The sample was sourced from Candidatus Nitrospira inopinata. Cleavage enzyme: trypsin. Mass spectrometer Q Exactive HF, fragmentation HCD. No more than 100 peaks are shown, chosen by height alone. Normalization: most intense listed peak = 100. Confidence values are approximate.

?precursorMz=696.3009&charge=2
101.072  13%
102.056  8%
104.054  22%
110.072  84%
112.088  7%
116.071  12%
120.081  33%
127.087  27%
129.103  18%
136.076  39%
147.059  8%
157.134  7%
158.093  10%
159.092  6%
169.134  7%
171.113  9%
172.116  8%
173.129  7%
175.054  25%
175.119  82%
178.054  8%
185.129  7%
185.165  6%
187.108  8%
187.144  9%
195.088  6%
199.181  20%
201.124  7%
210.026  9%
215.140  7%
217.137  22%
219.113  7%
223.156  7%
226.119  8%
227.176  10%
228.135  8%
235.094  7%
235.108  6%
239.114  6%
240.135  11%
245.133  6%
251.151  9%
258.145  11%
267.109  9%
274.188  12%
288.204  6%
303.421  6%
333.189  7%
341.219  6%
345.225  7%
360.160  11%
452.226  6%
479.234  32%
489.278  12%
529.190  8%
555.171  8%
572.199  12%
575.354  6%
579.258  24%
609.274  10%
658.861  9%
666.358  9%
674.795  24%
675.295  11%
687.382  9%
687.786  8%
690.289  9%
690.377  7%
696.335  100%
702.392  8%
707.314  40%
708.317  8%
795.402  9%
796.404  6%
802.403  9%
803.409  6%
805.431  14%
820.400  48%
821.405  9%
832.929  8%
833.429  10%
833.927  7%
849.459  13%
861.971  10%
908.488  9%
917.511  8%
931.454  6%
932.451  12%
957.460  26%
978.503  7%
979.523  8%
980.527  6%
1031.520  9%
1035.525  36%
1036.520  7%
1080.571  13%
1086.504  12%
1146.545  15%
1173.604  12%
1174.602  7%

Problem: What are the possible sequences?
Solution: [+43.0058]-MMEHLQSAMDR (confidence 90%)

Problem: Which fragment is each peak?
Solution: {"175.119": "y1", "579.258": "y5", "707.314": "y6", "820.400": "y7", "957.460": "y8", "479.234": "y8²⁺", "1086.504": "y9", "609.274": "y10²⁺", "175.054": "b1", "572.199": "b4", "158.093": "y1-NH3", "690.289": "y6-NH3", "147.059": "a1", "687.786": "prec-NH3²⁺", "101.072": "imm Q", "102.056": "imm E", "104.054": "imm M", "110.072": "imm H", "112.088": "imm R-NH3", "708.317": "y6+i", "821.405": "y7+i"}

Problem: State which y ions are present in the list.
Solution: y1, y5, y6, y7, y8, y9 and y10.

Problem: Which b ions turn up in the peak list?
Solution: b1 and b4.